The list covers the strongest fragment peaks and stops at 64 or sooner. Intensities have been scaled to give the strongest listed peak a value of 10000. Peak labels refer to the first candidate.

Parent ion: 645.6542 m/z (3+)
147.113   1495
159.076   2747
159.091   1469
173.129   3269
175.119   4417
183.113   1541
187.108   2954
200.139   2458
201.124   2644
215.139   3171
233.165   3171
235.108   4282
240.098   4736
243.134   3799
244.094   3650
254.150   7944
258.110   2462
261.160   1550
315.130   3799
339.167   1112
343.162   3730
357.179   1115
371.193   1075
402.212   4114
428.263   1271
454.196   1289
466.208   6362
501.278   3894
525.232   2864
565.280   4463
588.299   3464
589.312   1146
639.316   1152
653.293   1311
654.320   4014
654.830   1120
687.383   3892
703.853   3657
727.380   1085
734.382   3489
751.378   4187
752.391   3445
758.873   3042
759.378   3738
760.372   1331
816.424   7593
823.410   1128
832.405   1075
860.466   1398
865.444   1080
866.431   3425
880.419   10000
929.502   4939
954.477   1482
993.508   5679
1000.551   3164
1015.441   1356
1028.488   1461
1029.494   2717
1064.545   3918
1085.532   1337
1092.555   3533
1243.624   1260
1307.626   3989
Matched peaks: 175.119 -> y1, 466.208 -> y4, 565.280 -> y5, 751.378 -> y6, 880.419 -> y7, 993.508 -> y8, 1064.545 -> y9, 1307.626 -> y11, 654.320 -> y11++, 703.853 -> y12++, 832.405 -> y14++, 159.076 -> b2, 402.212 -> y4-CH4SO, 501.278 -> y5-CH4SO, 687.383 -> y6-CH4SO, 816.424 -> y7-CH4SO, 929.502 -> y8-CH4SO, 588.299 -> y10-NH3++, 1243.624 -> y11-CH4SO, 758.873 -> y13-H2O++, 759.378 -> y13-NH3++, 254.150 -> b3-H2O, 315.130 -> internal DQA, 339.167 -> internal EQV-H2O, 343.162 -> internal QVD, 357.179 -> internal EQV, 371.193 -> internal LEQ
Suggested sequence: ASLEQVDQAIEK(cm)VSGM(ox)R
Match probability: 75%
Observed mass: 1933.941 Da

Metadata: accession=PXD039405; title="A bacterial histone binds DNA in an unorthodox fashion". Recorded for this sample: organism: Bdellovibrio bacteriovorus; material: cells; extract: whole cell extract; method: Q Exactive, HCD, 120 min gradient. The proteins were cleaved with trypsin. Fragmented by HCD.